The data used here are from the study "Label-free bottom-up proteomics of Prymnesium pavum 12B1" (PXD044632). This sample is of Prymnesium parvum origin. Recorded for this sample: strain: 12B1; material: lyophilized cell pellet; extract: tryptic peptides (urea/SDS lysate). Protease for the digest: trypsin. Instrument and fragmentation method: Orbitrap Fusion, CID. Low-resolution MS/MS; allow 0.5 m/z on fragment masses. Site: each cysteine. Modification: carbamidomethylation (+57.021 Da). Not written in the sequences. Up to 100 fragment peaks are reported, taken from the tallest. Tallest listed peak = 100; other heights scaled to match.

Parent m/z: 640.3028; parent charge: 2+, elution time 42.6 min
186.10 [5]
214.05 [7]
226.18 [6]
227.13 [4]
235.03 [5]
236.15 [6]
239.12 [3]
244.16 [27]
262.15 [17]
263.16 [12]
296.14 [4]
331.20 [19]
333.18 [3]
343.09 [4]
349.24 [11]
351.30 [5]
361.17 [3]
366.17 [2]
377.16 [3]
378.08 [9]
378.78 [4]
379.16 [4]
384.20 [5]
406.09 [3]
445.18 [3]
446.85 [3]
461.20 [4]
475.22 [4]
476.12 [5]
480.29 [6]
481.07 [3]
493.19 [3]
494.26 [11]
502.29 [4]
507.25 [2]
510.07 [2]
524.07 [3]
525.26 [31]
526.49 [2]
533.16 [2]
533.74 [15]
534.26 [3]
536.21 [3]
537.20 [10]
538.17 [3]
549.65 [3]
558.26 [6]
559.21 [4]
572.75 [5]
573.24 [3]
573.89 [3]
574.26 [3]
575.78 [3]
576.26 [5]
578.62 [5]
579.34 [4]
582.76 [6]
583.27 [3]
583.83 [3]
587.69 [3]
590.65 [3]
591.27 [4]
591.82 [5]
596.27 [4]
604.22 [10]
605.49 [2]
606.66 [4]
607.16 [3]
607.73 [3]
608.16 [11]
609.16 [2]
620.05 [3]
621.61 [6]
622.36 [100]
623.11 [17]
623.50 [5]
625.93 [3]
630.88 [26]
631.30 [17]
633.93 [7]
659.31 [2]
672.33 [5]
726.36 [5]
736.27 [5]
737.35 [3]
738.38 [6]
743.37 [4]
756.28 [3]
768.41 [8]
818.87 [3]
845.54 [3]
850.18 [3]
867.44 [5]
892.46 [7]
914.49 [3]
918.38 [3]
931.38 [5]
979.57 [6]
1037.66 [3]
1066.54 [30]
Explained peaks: 186.10 -> a2 | 214.05 -> b2 | 244.16 -> y2-18 | 262.15 -> y2 | 331.20 -> y3-18 | 349.24 -> y3 | 445.18 -> b5 | 480.29 -> y4 | 533.74 -> y11(2+) | 537.20 -> y5 | 538.17 -> y5 M+1 | 591.27 -> y6-17 | 608.16 -> y6 | 609.16 -> y6 M+1 | 631.30 -> prec-18(2+) | 672.33 -> b7 | 726.36 -> b8-17 | 743.37 -> b8 | 892.46 -> y9 | 914.49 -> b10-17 | 931.38 -> b10 | 979.57 -> y10 | 1066.54 -> y11
Potential peptides:
1. NVSSGNLAGMSSR (confidence 99%)
Modified residues: none
Precursor error: -5.9 ppm
Share of listed intensity explained: 32%
Bonds covered: 9 of 12
Protein match: Uncharacterized protein (AB1Y20_001099, A0AB34KAA6)
Protein positions: 250-262
Taxon: Prymnesium parvum
Neutral mass: 1278.591 Da